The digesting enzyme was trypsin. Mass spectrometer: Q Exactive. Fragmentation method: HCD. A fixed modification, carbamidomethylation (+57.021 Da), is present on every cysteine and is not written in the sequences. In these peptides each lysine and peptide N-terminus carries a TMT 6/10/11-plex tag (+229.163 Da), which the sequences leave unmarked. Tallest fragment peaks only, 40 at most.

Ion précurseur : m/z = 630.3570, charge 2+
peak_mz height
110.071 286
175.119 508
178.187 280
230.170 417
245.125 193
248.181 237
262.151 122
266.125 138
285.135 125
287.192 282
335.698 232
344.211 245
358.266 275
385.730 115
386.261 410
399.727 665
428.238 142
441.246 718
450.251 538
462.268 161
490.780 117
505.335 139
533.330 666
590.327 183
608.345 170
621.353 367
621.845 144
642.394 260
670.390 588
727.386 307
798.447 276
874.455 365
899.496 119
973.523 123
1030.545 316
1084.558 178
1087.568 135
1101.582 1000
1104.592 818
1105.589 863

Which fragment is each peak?
175.119 -> y1 | 262.151 -> y2 | 462.268 -> y4 | 590.327 -> y5 | 727.386 -> y6 | 874.455 -> y7 | 973.523 -> y8 | 287.192 -> b1 | 386.261 -> b2 | 533.330 -> b3 | 670.390 -> b4 | 335.698 -> b4²⁺ | 798.447 -> b5 | 399.727 -> b5²⁺ | 899.496 -> b6 | 450.251 -> b6²⁺ | 245.125 -> y2-NH3 | 441.246 -> b6-H2O²⁺ | 490.780 -> b7-H2O²⁺ | 358.266 -> a2 | 505.335 -> a3 | 642.394 -> a4 | 621.353 -> parent-H2O²⁺ | 621.845 -> parent-NH3²⁺ | 266.125 -> HQ internal | 285.135 -> FH internal | 110.071 -> imm H | 230.170 -> whole tag

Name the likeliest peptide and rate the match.
GVFHQTVSR, confident

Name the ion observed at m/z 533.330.
That's b3 at m/z 533.330, in other words the first 3 residues (GVF), charge 1+.

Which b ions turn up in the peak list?
b1, b2, b3, b4, b5 and b6.

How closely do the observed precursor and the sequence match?
Expected m/z 630.3565; deviation +0.7 ppm.

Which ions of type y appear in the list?
y1, y2, y4, y5, y6, y7 and y8.